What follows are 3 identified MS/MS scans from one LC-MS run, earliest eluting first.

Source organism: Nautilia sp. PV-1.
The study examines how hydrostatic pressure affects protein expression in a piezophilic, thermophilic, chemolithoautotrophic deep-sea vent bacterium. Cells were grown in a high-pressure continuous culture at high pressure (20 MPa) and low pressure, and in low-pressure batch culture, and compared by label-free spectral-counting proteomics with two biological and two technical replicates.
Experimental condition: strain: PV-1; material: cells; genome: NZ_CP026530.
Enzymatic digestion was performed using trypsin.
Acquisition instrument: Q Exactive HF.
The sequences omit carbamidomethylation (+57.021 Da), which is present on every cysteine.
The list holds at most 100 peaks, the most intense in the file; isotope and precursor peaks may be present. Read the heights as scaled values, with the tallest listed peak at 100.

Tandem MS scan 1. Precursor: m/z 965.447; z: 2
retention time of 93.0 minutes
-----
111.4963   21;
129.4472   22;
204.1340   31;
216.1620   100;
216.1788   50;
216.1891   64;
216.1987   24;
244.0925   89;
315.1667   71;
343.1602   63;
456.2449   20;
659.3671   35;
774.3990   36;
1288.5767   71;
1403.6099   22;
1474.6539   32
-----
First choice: AGDVIADGPNMDN[+0.9840]GELGVGK
Estimated confidence: probable, 90%
Also possible: none
Fragment annotation: 244.0925 [b3]; 315.1667 [a4]; 1288.5767 [y13]; 343.1602 [b4]; 774.3990 [y8]; 659.3671 [y7]; 1474.6539 [y15]; 204.1340 [y2]; 1403.6099 [y14]; 456.2449 [b5]

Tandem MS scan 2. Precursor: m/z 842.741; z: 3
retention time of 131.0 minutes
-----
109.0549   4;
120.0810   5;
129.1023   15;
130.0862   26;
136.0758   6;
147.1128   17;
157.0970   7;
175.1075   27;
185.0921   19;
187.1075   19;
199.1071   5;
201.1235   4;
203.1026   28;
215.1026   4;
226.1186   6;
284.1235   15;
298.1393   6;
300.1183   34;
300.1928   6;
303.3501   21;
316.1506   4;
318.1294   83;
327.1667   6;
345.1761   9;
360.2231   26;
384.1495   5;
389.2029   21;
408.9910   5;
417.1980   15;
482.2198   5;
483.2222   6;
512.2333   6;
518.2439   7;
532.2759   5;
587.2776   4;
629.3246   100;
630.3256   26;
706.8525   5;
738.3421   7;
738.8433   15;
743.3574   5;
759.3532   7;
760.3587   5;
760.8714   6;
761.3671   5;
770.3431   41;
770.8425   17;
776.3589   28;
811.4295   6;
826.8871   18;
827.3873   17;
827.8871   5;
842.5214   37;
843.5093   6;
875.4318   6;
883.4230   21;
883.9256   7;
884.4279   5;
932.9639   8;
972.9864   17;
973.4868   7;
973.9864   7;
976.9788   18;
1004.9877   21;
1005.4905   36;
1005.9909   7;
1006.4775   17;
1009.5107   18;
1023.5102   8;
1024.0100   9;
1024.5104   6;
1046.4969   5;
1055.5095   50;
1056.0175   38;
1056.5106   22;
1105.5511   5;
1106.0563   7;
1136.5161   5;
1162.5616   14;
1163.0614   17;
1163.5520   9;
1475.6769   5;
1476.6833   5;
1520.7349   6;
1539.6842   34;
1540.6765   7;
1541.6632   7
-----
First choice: TTDVTGSVILPEGVEMVM[+15.9949]PGDNVK plus a sodium ion in place of a proton (+21.982 Da), site not determined
Estimated confidence: probable, 90%
Also possible: none
Fragment annotation: 629.3246 [y6]; 318.1294 [b3]; 1055.5095 [y20 2+]; 770.3431 [y14 2+]; 1056.0175 [y20 2+ 13C]; 1005.4905 [y19 2+ 13C]; 1539.6842 [y14]; 300.1183 [b3-H2O]; 776.3589 [y7]; 203.1026 [b2]; 175.1075 [a2]; 360.2231 [y3]; 630.3256 [y6 13C]; 130.0862 [y1-NH3]; 1056.5106 [y20 2+ 13C2]; 389.2029 [a4]; 883.4230 [y16 2+]; 1004.9877 [y19 2+]; 185.0921 [b2-H2O]; 187.1075 [internal-SV]; 826.8871 [y15 2+]; 972.9864 [y19-CH4SO 2+]; 770.8425 [y14 2+ 13C]; 1006.4775 [y9]; 147.1128 [y1]; 827.3873 [y15 2+ 13C]; 1163.0614 [y22 2+ 13C]; 129.1023 [y1-H2O]; 417.1980 [b4]; 1162.5616 [y22 2+]; 1024.0100 [y20-CH4SO 2+ 13C]; 345.1761 [internal-VTGS]; 1023.5102 [y20-CH4SO 2+]; 932.9639 [y17 2+]; 973.9864 [y19-CH4SO 2+ 13C2]; 973.4868 [y19-CH4SO 2+ 13C]; 1540.6765 [y14 13C]; 738.3421 [y14-CH4SO 2+]; 518.2439 [b5]; 1005.9909 [y19 2+ 13C2]; 883.9256 [y16 2+ 13C]; 157.0970 [internal-GV]; 483.2222 [internal-PGDNV]; 300.1928 [internal-SVI]; 811.4295 [y8-CH4SO]; 1520.7349 [b15]; 875.4318 [y8]; 1024.5104 [y20-CH4SO 2+ 13C2]; 298.1393 [internal-TDV-H2O]; 1475.6769 [y14-CH4SO]; 1476.6833 [y14-CH4SO 13C]; 1046.4969 [y20-H2O 2+]; 884.4279 [y16 2+ 13C2]; 532.2759 [y5]; 827.8871 [y15 2+ 13C2]; 743.3574 [b8-H2O]; 384.1495 [internal-PGDN]; 316.1506 [internal-TDV]; 201.1235 [internal-VT]; 215.1026 [internal-DV]

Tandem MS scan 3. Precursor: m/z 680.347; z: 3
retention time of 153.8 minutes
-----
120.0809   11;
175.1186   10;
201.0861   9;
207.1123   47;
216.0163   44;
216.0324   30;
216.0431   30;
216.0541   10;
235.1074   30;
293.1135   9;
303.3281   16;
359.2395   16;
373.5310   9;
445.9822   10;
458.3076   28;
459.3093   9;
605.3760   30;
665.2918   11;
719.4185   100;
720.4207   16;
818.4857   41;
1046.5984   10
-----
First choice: SFAEMVAEQN[+0.9840]LVNFVALR
Estimated confidence: probable, 85%
Also possible: none
Fragment annotation: 719.4185 [y6]; 207.1123 [a2]; 818.4857 [y7]; 235.1074 [b2]; 605.3760 [y5]; 458.3076 [y4]; 720.4207 [y6 13C]; 359.2395 [y3]; 120.0809 [Imm-F]; 665.2918 [b6]; 175.1186 [y1]; 1046.5984 [y9]; 201.0861 [internal-AE]; 459.3093 [y4 13C]